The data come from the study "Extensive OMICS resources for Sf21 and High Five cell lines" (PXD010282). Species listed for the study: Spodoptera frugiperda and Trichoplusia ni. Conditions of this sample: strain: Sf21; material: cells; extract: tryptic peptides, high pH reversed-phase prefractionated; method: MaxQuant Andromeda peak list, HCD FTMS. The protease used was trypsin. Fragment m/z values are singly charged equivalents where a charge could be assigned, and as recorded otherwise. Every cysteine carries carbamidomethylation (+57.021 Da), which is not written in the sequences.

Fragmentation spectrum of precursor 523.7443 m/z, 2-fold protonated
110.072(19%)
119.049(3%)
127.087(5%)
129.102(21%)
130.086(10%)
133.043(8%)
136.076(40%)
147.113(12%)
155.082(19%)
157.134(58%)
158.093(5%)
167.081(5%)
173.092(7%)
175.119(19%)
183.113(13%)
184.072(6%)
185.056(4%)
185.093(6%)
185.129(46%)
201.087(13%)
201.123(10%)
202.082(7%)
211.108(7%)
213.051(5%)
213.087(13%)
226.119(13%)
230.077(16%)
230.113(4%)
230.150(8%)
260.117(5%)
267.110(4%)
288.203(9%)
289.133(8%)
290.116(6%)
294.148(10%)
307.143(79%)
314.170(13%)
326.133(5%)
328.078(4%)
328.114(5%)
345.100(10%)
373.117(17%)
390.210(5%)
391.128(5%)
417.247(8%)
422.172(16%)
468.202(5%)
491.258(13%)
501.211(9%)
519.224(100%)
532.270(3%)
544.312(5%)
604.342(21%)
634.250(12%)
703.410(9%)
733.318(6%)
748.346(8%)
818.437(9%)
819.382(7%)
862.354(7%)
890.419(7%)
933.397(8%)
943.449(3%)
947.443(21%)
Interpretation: LAEVDPDCK [very strong, 99%]
Calculated monoisotopic mass: 1045.4750 Da | Precursor error: -0.9 ppm | Observed mass: 1045.474 Da | Order taken from the database: none
Fragment annotation:
129.10 y1-H2O+
130.09 y1-NH3+
133.04 C(cam) immonium
147.11 y1+
157.13 a2+
173.09 internal AE-CO
185.09 internal DP-CO
185.13 b2+
201.09 internal AE
213.09 internal DP
260.12 y4++
289.13 y2-H2O+
290.12 y2-NH3+
307.14 y2+
314.17 b3+
328.11 internal DPD
373.12 internal PDC
422.17 y3+
501.21 y4-H2O+
519.22 y4+
634.25 y5+
733.32 y6+
862.35 y7+
933.40 y8+